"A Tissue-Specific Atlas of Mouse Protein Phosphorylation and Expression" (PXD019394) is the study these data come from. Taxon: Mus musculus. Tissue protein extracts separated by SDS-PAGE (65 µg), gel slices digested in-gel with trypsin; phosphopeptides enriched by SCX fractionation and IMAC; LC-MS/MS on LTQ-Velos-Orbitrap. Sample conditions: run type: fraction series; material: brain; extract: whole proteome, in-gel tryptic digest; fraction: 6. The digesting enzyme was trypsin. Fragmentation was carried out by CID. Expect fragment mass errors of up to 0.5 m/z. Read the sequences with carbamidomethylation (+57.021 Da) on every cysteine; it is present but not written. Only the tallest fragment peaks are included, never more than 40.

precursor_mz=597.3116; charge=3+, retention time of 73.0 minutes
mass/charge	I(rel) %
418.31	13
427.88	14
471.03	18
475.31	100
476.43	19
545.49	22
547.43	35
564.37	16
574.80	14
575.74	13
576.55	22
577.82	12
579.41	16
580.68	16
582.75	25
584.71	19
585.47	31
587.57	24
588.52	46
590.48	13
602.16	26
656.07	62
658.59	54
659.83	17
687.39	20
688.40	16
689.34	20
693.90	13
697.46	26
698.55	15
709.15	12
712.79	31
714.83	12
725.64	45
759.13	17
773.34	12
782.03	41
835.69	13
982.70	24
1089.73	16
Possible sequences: {"MELPIISSAM(+15.99)LIGDQR": "98%"}
PTMs: oxidation on M10
Molecular formula: C76H132N20O25S2
Calculated mass: 1788.9114 Da
Explained intensity: 39%
Protein match: Long-chain-fatty-acid--CoA ligase ACSBG1 (Acsbg1, Q99PU5)
Position in protein: 586-601
Protein's organism: Mus musculus
Precursor neutral mass: 1788.913 Da
Order not fixed by the main ion series: M1-L3, P4-I6, S7-M10, D14-R16
Labelled peaks:
* 418.31 = y3
* 475.31 = y4
* 588.52 = y5
* 547.43 = y10++
* 709.15 = y13++
* 697.46 = b6
* 1089.73 = b10
* 545.49 = b10++
* 602.16 = b11++
* 658.59 = b12++
* 476.43 = y4 iso1
* 698.55 = b6 iso1